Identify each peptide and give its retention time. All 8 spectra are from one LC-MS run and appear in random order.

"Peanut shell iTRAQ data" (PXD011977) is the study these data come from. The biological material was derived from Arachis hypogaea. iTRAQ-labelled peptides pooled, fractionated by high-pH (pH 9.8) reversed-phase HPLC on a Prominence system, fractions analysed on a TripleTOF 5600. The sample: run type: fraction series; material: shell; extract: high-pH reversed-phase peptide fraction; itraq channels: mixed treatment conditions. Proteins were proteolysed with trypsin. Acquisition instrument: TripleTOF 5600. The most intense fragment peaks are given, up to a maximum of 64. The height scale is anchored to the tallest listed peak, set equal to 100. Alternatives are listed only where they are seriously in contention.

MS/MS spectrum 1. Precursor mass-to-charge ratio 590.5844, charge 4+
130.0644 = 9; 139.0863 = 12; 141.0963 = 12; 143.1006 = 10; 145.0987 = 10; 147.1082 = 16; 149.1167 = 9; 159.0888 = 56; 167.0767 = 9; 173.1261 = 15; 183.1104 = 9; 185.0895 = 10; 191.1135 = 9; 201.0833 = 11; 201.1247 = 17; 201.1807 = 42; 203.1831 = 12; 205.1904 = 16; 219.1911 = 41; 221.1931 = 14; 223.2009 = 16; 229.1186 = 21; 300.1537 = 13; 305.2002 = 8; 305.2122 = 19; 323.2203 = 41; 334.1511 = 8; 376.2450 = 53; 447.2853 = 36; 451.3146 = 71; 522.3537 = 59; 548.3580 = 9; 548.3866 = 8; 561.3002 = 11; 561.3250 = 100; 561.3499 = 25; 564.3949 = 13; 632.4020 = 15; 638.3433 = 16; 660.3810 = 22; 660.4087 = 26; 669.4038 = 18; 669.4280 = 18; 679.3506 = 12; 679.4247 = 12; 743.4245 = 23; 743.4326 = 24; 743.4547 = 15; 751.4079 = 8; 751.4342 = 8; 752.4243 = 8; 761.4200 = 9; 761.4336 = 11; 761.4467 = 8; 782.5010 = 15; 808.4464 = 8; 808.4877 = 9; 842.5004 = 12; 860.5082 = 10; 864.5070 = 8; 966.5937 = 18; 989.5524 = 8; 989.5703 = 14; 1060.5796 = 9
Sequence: [+304.2054]-AANVTVEAFWPSLFAK[+304.2054] [almost certain, 99%]
Peak labels: b3 561.3250, y1 451.3146, y2 522.3537, imm(W) 159.0888, b1 376.2450, b2 447.2853, b4 660.4087, b5-H2O 743.4326, int. VE 229.1186, tag ion 305.2122, y3 669.4280, y6 966.5937, a4 632.4020, y4 782.5010, int. VEA 300.1537, b6-H2O 842.5004, int. PS 185.0895, b6 860.5082, b8 1060.5796, int. FW 334.1511, b5 761.4467, b7 989.5524
Recorded at 54.0 min

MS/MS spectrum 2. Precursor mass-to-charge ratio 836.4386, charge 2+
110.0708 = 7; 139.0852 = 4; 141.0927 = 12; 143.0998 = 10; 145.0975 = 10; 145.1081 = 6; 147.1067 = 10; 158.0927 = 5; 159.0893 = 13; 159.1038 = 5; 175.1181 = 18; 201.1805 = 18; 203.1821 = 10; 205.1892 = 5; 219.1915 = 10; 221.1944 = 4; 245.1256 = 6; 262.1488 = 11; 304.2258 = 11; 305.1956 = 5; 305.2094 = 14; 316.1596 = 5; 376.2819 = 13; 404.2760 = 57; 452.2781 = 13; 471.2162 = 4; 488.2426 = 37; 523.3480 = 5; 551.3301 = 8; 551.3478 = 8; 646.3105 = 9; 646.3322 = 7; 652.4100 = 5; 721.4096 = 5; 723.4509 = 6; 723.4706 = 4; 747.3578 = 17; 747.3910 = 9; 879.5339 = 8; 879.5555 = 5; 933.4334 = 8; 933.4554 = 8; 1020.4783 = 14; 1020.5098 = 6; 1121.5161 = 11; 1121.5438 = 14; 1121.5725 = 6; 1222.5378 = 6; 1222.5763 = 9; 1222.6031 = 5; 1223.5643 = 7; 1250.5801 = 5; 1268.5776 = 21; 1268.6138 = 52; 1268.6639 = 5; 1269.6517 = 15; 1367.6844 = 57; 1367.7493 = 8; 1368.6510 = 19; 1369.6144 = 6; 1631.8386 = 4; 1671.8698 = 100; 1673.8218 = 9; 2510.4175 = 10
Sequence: [+304.2054]-VFTSWTGGGAAASR [almost certain, 99%]
Peak labels: p 1671.8698, b1 404.2760, y13 1268.6138, y1 175.1181, y11 1020.4783, y12 1121.5438, a1 376.2819, imm(W) 159.0893, y2 262.1488, b2 551.3478, y10 933.4554, y8 646.3322, y2-NH3 245.1256, b4-H2O 721.4096, y1-NH3 158.0927, y3-NH3 316.1596, b10 1268.6639, y13-H2O 1250.5801, b3 652.4100, a2 523.3480
Recorded at 26.0 min

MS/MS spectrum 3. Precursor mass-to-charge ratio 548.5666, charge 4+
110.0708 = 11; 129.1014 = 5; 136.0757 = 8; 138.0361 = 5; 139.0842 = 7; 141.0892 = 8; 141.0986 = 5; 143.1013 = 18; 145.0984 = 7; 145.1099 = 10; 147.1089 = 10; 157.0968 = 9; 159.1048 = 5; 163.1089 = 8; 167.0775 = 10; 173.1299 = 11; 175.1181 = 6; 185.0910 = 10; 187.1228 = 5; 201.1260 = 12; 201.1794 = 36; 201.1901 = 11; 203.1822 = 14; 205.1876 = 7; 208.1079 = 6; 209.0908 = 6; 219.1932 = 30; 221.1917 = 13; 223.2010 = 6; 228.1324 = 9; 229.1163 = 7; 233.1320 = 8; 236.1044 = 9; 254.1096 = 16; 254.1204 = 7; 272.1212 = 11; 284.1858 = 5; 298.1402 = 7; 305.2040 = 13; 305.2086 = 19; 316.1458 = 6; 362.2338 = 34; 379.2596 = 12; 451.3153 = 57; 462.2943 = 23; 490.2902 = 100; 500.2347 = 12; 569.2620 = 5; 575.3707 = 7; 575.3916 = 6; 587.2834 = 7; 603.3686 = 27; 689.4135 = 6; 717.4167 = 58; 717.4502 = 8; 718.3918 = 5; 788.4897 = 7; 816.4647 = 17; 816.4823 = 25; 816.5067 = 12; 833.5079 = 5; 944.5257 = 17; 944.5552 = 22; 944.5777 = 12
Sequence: [+304.2054]-GQINVQPSSLDSLPK[+304.2054] [almost certain, 99%]
Peak labels: b2 490.2902, b4 717.4167, y1 451.3153, b1 362.2338, b3 603.3686, b5 816.4823, a2 462.2943, tag ion 305.2086, int. PSSLD 500.2347, int. PSS 272.1212, a3 575.3707, a5 788.4897, int. SLD-H2O 298.1402, int. SLD 316.1458
Recorded at 21.9 min

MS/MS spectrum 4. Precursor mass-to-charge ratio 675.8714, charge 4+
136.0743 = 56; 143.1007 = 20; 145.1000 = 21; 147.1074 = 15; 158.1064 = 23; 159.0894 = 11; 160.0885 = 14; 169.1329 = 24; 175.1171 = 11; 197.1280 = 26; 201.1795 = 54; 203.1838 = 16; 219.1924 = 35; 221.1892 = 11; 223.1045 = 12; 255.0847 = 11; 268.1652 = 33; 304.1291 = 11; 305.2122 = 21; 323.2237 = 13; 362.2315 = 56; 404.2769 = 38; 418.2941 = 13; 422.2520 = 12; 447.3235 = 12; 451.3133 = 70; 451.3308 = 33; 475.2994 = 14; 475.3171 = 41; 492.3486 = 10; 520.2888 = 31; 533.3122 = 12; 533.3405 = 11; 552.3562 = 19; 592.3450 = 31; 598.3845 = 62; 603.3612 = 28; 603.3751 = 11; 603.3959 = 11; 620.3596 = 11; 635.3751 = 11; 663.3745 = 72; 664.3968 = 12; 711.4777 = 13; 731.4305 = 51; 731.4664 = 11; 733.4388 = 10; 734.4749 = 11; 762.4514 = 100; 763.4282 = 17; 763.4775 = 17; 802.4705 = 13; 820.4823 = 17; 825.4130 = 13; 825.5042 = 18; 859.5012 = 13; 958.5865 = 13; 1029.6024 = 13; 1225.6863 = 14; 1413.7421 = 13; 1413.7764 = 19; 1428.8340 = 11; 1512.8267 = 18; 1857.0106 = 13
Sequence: [+304.2054]-GLQQLGDTAVGMWSK[+304.2054]PTFR [almost certain, 99%]
Peak labels: b1 362.2315, b4 731.4305, b2 475.3171, y4 520.2888, tag ion 305.2122, y9 1413.7764, y10 1512.8267, y7 1225.6863, a2 447.3235, imm(W) 159.0894, b3 603.3751, y1 175.1171
Recorded at 40.6 min

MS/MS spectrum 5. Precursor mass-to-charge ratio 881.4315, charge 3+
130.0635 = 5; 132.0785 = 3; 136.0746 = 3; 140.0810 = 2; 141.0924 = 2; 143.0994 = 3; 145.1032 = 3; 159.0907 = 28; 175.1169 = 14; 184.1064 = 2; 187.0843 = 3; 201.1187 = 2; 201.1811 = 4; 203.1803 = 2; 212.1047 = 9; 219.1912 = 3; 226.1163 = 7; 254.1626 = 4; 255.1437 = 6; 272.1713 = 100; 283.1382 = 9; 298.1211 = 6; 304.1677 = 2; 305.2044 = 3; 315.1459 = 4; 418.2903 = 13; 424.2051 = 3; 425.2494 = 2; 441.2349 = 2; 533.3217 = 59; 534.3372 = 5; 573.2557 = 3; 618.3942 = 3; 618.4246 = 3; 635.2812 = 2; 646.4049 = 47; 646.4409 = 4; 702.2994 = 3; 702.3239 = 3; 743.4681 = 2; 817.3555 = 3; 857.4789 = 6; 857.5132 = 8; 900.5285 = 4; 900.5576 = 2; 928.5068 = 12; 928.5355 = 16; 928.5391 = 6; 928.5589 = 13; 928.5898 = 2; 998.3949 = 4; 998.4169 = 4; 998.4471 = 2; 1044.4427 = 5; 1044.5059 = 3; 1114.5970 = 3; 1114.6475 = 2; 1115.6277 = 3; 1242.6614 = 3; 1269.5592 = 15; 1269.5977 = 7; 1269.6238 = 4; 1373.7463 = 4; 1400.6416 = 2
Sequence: [+304.2054]-LDIPNAWQMPQGGIDEGEDPR [almost certain, 99%]
Peak labels: y2 272.1713, b2 533.3217, b3 646.4049, imm(W) 159.0907, y12 1269.5592, y1 175.1169, b1 418.2903, int. PNA 283.1382, b5 857.5132, int. PQ 226.1163, b6 928.5391, y2-NH3 255.1437, y10 1044.4427, b9 1373.7463, y5 573.2557, b7 1114.5970, y6 702.2994, b8 1242.6614, a3 618.4246, y12++ 635.2812, b4 743.4681
Recorded at 38.8 min

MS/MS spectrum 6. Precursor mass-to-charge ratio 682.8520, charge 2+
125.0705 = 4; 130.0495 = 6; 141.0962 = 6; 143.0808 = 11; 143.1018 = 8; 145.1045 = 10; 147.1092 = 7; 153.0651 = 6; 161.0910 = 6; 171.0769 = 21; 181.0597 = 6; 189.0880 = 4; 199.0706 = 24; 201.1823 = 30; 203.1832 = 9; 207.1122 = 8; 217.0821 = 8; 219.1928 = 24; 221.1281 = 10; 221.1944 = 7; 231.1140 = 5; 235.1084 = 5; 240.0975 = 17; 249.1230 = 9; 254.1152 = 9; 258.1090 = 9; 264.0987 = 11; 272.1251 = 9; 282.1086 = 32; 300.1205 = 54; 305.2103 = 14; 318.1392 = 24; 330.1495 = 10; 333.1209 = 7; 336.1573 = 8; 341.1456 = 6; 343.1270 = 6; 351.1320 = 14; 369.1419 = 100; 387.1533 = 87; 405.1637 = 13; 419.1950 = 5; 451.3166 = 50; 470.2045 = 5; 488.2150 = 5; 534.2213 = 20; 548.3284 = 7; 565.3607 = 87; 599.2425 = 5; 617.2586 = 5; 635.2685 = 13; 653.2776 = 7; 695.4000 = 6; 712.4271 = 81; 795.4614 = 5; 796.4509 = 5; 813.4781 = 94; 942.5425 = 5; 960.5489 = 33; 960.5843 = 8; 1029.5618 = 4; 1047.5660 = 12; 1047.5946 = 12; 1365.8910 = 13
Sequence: [+42.0106]-SSTSFTFNK[+304.2054] [almost certain, 99%]
Peak labels: y4 813.4781, b4-H2O 387.1533, y2 565.3607, y3 712.4271, b3-H2O 300.1205, y1 451.3166, y5 960.5489, b2-H2O 199.0706, b5-H2O 534.2213, tag ion 305.2103, b4 405.1637, b6-H2O 635.2685, y6 1047.5660, int. FT-CO 221.1281, int. FT 249.1230, int. TSF 336.1573, int. SF-CO 207.1122, b2 217.0821, y2-NH3 548.3284, b6 653.2776, y3-NH3 695.4000, b1 130.0495, y5-H2O 942.5425, y4-NH3 796.4509, int. FT-H2O 231.1140, int. SF 235.1084, y4-H2O 795.4614, y6-H2O 1029.5618, a2 189.0880
Recorded at 21.3 min

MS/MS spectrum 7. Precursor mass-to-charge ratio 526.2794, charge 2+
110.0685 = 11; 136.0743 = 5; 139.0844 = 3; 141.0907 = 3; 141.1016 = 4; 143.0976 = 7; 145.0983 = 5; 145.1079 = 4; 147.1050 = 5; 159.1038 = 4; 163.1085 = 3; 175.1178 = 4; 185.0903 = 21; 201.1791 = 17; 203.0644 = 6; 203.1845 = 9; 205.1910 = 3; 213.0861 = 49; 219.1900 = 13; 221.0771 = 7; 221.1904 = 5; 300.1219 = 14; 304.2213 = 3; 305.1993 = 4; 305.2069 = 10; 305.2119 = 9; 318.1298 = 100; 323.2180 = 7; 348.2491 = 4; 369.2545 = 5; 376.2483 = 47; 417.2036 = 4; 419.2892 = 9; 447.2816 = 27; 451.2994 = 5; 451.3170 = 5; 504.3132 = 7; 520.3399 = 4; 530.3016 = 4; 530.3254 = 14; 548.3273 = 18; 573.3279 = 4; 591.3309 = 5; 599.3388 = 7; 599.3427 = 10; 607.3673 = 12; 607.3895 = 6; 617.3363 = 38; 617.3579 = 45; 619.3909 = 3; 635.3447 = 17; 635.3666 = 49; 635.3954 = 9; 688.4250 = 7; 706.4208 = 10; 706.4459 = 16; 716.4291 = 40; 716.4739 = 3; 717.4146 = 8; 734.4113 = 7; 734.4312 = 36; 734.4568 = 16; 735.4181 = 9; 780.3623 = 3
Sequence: [+304.2054]-AATSVPDS [almost certain, 99%]
Peak labels: y3 318.1298, b4 635.3666, int. PD 213.0861, b1 376.2483, b4-H2O 617.3579, b5-H2O 716.4291, b5 734.4312, b2 447.2816, int. PD-CO 185.0903, b3 548.3273, y3-H2O 300.1219, b3-H2O 530.3254, a4 607.3673, a2 419.2892, tag ion 305.2119, y2 221.0771, y2-H2O 203.0644, a3 520.3399, y4 417.2036, a1 348.2491
Recorded at 5.9 min

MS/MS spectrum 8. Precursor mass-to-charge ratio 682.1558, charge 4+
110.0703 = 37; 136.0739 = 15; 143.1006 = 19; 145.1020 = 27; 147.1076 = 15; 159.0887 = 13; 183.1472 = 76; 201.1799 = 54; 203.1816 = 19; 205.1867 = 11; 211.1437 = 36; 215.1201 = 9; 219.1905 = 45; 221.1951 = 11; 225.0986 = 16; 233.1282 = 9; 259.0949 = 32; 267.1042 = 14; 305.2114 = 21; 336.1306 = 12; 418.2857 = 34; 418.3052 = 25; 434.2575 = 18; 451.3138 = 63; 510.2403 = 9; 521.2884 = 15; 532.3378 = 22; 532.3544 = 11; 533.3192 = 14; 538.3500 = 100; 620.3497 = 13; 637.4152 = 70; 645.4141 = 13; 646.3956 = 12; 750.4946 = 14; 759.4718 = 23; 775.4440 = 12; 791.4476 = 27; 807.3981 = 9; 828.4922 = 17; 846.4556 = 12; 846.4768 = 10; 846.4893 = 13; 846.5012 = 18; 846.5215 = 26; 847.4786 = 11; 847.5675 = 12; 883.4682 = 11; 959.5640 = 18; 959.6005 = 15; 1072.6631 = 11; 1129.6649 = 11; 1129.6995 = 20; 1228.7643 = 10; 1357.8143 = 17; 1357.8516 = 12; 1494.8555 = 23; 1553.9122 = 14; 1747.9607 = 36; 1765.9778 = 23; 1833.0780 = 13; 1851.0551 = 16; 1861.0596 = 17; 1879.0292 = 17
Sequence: [+304.2054]-LGGLNSLLGVEHSPSIPIVSK[+304.2054] [almost certain, 99%]
Peak labels: y2 538.3500, int. IP-CO 183.1472, y3 637.4152, y1 451.3138, imm(H) 110.0703, int. IP 211.1437, b15-H2O 1747.9607, b13++ 791.4476, b12 1494.8555, b5 759.4718, b15 1765.9778, b3 532.3378, tag ion 305.2114, b9 1129.6995, b6 846.5012, b6-H2O 828.4922, b11 1357.8143, b16-H2O 1861.0596, b16 1879.0292, a16 1851.0551, int. HS 225.0986, b7 959.6005, y4 750.4946, b4 645.4141, y5 847.5675, b8 1072.6631, b10 1228.7643
Recorded at 42.9 min